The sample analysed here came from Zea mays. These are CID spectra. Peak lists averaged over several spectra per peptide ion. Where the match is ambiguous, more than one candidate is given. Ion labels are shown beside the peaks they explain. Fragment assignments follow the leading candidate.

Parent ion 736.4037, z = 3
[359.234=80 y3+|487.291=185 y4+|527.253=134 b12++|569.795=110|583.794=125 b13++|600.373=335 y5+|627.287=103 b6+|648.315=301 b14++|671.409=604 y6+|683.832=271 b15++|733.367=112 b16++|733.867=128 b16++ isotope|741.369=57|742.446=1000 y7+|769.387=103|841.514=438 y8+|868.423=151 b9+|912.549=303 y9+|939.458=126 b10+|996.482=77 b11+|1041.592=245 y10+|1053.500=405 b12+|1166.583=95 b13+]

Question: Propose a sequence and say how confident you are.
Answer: SMTGHLLGAAGGIEAVAAIQAIR [high, 99%]

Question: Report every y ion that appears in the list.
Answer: y3, y4, y5, y6, y7, y8, y9 and y10.